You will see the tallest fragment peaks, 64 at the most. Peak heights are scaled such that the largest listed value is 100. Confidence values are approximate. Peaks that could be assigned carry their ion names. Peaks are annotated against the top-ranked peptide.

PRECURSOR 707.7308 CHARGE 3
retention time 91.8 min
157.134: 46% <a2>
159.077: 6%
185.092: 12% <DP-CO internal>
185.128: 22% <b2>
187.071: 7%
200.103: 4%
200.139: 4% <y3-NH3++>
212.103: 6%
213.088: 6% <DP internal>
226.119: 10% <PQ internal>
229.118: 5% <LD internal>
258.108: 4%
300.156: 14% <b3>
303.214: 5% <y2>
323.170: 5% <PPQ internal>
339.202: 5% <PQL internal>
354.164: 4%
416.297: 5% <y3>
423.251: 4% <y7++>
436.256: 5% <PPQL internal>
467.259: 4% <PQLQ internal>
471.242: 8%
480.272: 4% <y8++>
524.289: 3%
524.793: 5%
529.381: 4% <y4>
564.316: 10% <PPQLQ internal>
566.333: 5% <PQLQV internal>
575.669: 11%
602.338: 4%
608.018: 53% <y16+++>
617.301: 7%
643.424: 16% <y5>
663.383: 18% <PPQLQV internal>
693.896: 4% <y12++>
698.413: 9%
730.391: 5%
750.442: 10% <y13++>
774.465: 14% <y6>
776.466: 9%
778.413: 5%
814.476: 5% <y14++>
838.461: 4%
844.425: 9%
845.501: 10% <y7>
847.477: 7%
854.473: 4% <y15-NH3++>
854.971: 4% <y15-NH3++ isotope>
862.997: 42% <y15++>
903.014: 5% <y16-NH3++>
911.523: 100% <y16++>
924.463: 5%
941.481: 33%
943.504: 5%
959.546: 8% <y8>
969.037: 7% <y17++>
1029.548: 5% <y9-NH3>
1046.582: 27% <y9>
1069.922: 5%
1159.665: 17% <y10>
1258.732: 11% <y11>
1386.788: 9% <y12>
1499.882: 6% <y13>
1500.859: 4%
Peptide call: ALDPPQLQVISNAMNLLRK
Estimated confidence: 0.99
Modifications: none | Chemical formula: C93H161N27O27S | Theoretical neutral mass: 2120.1776 Da | Matched intensity: 77% | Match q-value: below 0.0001 | Source protein: ATP-dependent RNA helicase DHX29 (Dhx29, Q6PGC1) | Location: 1036-1054 | Species: Mus musculus | Residues the ladder does not order: A1-L2, R18-K19

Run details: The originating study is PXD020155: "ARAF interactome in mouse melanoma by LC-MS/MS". Taxonomy: Mus musculus. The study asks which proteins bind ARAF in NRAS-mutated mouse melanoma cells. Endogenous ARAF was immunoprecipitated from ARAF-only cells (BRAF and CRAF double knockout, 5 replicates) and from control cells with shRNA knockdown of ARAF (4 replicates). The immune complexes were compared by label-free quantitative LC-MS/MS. The sample: strain: NRAS-mutated mouse melanoma cells; material: cultured melanoma cells; medium: HAM F-12 with 10% fetal bovine serum; extract: anti-ARAF immunoprecipitation, on-bead tryptic digest. The protein sample was treated with trypsin for digestion. How were the spectra acquired? On Q Exactive HF-X, using HCD.